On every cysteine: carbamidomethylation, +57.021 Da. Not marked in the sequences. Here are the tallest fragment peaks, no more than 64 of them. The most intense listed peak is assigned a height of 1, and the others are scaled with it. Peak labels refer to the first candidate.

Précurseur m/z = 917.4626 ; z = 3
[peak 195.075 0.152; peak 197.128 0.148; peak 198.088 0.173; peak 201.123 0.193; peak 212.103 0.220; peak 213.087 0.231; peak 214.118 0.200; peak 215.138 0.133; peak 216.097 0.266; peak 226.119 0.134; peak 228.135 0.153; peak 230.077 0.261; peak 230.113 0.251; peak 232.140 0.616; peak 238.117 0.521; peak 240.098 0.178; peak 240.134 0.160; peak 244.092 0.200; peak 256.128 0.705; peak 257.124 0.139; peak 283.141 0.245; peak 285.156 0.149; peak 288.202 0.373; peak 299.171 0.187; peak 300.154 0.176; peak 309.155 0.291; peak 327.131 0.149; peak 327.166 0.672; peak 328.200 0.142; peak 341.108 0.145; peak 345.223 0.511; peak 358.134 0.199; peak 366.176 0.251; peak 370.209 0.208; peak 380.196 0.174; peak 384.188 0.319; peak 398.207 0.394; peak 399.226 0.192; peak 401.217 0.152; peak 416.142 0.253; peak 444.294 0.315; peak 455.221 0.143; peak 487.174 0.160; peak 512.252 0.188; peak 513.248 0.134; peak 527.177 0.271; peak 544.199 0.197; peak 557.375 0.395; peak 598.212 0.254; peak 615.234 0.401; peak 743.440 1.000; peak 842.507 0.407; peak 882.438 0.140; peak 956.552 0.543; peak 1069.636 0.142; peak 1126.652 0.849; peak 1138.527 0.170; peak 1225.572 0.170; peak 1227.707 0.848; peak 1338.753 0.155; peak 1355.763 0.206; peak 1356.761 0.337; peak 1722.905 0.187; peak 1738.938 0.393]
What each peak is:
232.140	y2
345.223	y3
444.294	y4
557.375	y5
743.440	y7
842.507	y8
956.552	y9
1069.636	y10
1126.652	y11
1227.707	y12
1355.763	y13
1738.938	y17
416.142	b4
544.199	b5
615.234	b6
328.200	y3-NH3
527.177	b5-NH3
598.212	b6-NH3
198.088	SQ-H2O internal
212.103	QT-H2O internal
214.118	NV internal
216.097	SQ internal
228.135	LN internal
230.077	DN internal
230.113	QT internal
238.117	APS-H2O internal
240.134	AAP internal
244.092	DQ internal
256.128	APS internal
257.124	QQ internal
285.156	GLN internal
300.154	GEL internal
327.166	APSA internal
358.134	NDQ internal
384.188	QAPS internal
399.226	VGEL internal
1356.761	y13 13C
Possible identities: {"ADNDQAPSAAAPASQQTGLNVGELVIGR": 0.99}
PTMs: none
Calculated monoisotopic mass: 2749.3631 Da
Mass error: +1.0 ppm
Cleavages seen: 15 of 27
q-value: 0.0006
Neutral mass: 2749.366 Da
Residues whose order the peaks leave open: A1-D4, P7-A11, P12-Q15, G22-E23, G27-R28

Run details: Protein digestion was performed with trypsin. Peptides were fragmented with HCD.